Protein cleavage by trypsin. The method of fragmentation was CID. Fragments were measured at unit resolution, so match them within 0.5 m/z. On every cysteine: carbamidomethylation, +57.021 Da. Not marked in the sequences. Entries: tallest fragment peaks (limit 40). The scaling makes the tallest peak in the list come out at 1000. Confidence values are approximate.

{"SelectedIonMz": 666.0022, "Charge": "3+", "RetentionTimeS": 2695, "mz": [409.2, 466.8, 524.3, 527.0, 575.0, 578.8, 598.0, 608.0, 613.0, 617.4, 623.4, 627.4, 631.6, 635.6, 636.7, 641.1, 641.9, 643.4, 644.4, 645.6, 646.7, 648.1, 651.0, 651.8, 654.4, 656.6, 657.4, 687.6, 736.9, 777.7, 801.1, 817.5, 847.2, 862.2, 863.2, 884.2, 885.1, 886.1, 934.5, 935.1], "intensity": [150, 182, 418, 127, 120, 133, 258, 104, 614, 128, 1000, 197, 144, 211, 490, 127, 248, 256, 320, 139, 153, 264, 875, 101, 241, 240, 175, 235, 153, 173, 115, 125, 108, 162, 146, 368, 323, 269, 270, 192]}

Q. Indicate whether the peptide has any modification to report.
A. No.

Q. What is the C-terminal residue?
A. That is arginine (R).

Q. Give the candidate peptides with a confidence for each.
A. KPGLYKDFDDGHVYVSR - very high, 99%

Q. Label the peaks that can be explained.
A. y7++ 409.2 | y4 or y9++ 524.3 | y10++ 598.0 | y5 623.4 | b12++ or b6 687.6 | b13++ 736.9 | y13++ 801.1 | y7 817.5 | y16++ 934.5

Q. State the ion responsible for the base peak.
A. m/z 623.4: y5, the last 5 residues (VYVSR), charge 1+.

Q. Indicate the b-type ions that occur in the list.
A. b13.